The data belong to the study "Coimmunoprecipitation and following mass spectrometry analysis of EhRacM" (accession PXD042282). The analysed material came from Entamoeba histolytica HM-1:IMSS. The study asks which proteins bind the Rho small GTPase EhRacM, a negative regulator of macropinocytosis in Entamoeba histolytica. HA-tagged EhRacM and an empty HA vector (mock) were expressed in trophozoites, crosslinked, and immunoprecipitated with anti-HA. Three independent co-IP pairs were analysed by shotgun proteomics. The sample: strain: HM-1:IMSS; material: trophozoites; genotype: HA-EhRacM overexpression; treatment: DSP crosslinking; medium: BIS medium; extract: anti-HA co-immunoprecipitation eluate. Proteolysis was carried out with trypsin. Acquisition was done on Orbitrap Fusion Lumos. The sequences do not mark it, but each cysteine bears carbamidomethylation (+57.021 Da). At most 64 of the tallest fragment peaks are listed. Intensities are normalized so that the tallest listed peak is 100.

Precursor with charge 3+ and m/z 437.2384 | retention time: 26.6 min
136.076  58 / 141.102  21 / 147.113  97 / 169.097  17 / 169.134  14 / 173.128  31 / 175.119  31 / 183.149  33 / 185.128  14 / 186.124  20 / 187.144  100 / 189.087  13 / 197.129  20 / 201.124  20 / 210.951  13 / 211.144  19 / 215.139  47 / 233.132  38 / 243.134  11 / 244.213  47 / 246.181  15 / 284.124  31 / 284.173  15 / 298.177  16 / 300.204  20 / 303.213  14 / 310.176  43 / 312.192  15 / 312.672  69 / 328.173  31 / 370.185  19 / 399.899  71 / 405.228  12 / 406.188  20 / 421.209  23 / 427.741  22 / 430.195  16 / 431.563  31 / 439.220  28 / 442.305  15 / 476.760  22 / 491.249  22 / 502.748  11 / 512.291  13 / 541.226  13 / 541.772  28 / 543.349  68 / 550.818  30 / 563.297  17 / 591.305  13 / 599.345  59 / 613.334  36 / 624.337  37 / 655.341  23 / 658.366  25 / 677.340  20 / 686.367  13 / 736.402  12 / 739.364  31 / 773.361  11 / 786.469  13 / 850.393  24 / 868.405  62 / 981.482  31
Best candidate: KVTLEDGKEYK
Match confidence: confident
Modified residues: none | Monoisotopic mass: 1308.6925 Da | Matched intensity: 38% | Neutral mass: 1308.693 Da
Interpreted peaks: Imm-Y = 136.076; y1 = 147.113; b2-17 = 211.144; y2 = 310.176; b3-17 = 312.192; y5^2+ = 312.672; y6^2+ = 370.185; y3-18 = 421.209; internal EDGK = 430.195; precursor-17^3+ = 431.563; y3 = 439.220; b4 = 442.305; y8^2+ = 491.249; y9^2+ = 541.772; y10^2+ = 591.305; y5 = 624.337; b6 = 686.367; y6 = 739.364; y7-18 = 850.393; y7 = 868.405; y8 = 981.482